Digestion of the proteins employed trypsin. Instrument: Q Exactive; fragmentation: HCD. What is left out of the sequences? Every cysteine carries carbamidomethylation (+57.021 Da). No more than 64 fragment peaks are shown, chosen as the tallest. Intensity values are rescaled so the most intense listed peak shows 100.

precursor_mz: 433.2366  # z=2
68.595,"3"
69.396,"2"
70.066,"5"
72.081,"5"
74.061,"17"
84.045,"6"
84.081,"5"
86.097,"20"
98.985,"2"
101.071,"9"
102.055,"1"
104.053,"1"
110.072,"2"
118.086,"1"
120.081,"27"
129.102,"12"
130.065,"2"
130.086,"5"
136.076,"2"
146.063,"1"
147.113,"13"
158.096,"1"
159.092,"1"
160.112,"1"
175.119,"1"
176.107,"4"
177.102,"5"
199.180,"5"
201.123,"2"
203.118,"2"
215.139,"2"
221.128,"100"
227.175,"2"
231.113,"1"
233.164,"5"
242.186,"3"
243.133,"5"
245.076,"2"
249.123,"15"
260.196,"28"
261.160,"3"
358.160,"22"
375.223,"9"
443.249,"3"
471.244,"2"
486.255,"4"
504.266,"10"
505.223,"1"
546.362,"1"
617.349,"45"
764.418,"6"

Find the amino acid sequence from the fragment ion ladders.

The precursor m/z of 433.2366 at charge 2+ translates to a neutral mass of 864.459 Da.

Stepping through the y ions from the C-terminus, beginning from water plus a proton (19.018):
y1 147.113: +128.095 = K
y2 260.196: +113.083 = L/I
y3 375.223: +115.027 = D
y4 504.266: +129.043 = E
y5 617.349: +113.083 = L/I
y6 764.418: +147.069 = F
Last y ion to whole peptide (MH+): 101.05 = T

Match = TFLEDLK, mass (calc.) = 864.459 Da. The steps do not tell L from I, so the letters chosen there are not shown by the ladders.

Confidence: very high
Explained peaks: y1 147.113, y2 260.196, y3 375.223, y4 504.266, y5 617.349, y6 764.418, b2 249.123, y1-H2O 129.102, y1-NH3 130.086, y2-H2O 242.186, y4-H2O 486.255, b2-H2O 231.113, a1 74.061, a2 221.128, internal LE-CO 215.139, internal FL-CO 233.164, internal LE 243.133, internal ED 245.076, internal FL 261.160, internal LED 358.160, internal LEDL 471.244, E-H2O immonium 84.045, K-NH3 immonium 84.081, L/I immonium 86.097, E immonium 102.055, F immonium 120.081